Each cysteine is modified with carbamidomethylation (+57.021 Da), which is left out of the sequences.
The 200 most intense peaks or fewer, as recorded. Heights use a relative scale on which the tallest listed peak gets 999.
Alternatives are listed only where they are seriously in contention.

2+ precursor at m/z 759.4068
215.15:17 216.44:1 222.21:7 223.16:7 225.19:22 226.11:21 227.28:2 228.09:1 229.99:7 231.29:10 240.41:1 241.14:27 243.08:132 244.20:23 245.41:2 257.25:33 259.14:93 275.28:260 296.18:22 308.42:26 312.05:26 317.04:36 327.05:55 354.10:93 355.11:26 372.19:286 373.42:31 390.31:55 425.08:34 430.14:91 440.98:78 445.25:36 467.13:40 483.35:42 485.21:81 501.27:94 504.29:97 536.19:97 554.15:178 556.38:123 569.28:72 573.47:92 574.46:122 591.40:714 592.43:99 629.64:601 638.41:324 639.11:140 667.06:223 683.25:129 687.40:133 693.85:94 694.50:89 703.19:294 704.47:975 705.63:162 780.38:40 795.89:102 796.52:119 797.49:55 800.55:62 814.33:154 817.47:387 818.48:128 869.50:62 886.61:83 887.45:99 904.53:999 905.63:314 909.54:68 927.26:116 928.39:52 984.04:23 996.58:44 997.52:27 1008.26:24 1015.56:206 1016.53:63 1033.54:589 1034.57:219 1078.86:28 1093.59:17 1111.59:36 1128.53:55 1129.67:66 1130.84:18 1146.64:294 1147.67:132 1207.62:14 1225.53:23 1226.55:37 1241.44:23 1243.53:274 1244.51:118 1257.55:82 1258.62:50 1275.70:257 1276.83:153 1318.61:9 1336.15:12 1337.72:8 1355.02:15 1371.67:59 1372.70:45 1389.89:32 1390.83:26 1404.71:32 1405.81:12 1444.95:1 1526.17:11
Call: IEELESILSNDKK, 99%
Modified residues: none
Precursor error: +0.4 ppm
Explained intensity: 71%
Taxon: Bacillus subtilis
Stretches of unproven order: none
Explained peaks: 275.28 = y2+ | 390.31 = y3+ | 504.29 = y4+ | 591.40 = y5+ | 704.47 = y6+ | 817.47 = y7+ | 904.53 = y8+ | 1033.54 = y9+ | 1146.64 = y10+ | 1275.70 = y11+ | 638.41 = y11++ | 1404.71 = y12+ | 703.19 = y12++ | 243.08 = b2+ | 372.19 = b3+ | 485.21 = b4+ | 814.33 = b7+ | 1243.53 = b11+ | 1371.67 = b12+ | 257.25 = y2-H2O+ | 687.40 = y6-NH3+ | 800.55 = y7-NH3+ | 887.45 = y8-NH3+ | 1015.56 = y9-H2O+ | 1129.67 = y10-NH3+ | 693.85 = y12-H2O++ | 225.19 = b2-H2O+ | 354.10 = b3-H2O+ | 467.13 = b4-H2O+ | 683.25 = b6-H2O+ | 909.54 = b8-H2O+ | 996.58 = b9-H2O+ | 1111.59 = b10-NH3+ | 1225.53 = b11-H2O+ | 1226.55 = b11-NH3+ | 215.15 = a2+ | 592.43 = y5+ M+1 | 705.63 = y6+ M+1 | 818.48 = y7+ M+1 | 905.63 = y8+ M+1 | 1034.57 = y9+ M+1 | 1130.84 = y10-NH3+ M+1 | 1147.67 = y10+ M+1 | 1244.51 = b11+ M+1 | 1276.83 = y11+ M+1 | 1372.70 = b12+ M+1 | 1405.81 = y12+ M+1

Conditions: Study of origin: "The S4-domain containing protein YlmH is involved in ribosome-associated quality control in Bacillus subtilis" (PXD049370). Organism(s): Bacillus subtilis subsp. subtilis str. 168. Sample details: strain: 168; material: cells; medium: LB; extract: anti-FLAG affinity pull-down, in-gel tryptic digest. Proteins were subjected to digestion with trypsin. The instrument used was Q Exactive Plus. Fragment masses are of low resolution, good to about 0.5 m/z.